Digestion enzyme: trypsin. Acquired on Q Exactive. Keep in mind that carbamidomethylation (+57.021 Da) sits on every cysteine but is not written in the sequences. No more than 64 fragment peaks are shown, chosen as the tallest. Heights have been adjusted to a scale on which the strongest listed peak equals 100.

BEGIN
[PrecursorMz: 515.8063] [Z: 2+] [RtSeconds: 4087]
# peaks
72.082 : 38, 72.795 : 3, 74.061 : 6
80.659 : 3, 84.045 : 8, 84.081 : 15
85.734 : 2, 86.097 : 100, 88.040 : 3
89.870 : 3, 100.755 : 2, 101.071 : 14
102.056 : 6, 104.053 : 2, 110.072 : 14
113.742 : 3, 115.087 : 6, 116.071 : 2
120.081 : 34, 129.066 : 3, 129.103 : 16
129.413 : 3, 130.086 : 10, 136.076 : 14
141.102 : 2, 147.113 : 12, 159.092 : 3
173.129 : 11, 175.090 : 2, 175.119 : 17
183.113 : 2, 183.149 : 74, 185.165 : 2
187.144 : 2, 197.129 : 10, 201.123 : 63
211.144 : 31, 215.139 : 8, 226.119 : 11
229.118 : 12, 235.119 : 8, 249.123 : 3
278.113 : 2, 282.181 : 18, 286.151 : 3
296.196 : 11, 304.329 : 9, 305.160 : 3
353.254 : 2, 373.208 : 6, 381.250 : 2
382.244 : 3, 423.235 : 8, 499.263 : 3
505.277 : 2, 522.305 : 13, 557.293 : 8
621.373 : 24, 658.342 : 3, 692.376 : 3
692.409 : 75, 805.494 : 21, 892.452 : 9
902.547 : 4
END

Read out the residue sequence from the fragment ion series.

The precursor's neutral mass is 1029.598 Da, given m/z 515.8063 and charge 2+.

Here is the y series, read from the C-terminus and starting from water plus a proton (19.018):
y1 175.119: +156.101 = R
y3 423.235: +248.116 = possibly F + T (order not shown)
y4 522.305: +99.070 = V
y5 621.373: +99.068 = V
y6 692.409: +71.036 = A
y7 805.494: +113.085 = L/I
y8 902.547: +97.053 = P
From the final y ion to the whole peptide (MH+): 128.06 = possibly Q, or A + G (order not shown)

The b series goes from the N-terminus, and its starting value is a proton (1.007):
b? 129.066: +128.059 = possibly Q, or A + G (order not shown)
b? 226.119: +97.053 = P

From these steps alone: <128.059>PLAVV<248.116>R. Read L as L or I.

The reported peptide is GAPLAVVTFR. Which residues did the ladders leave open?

GA weighs 128.059, for the gap of 128.059.
TF weighs 248.116, for the gap of 248.116.
Its calculated mass is 1029.597 Da, and the precursor gives 1029.598.

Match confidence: 0.99
Marked peaks: 175.119 [y1+], 423.235 [y3+], 522.305 [y4+], 621.373 [y5+], 692.409 [y6+], 805.494 [y7+], 902.547 [y8+], 129.066 [b2+], 226.119 [b3+], 305.160 [y2-NH3+], 505.277 [y4-NH3+], 101.071 [a2+], 173.129 [internal VT-CO], 183.113 [internal VT-H2O], 183.149 [internal PL-CO], 201.123 [internal VT], 211.144 [internal PL], 249.123 [internal TF], 282.181 [internal APL], 381.250 [internal PLAV], 72.082 [imm(V)], 74.061 [imm(T)], 86.097 [imm(L/I)], 120.081 [imm(F)]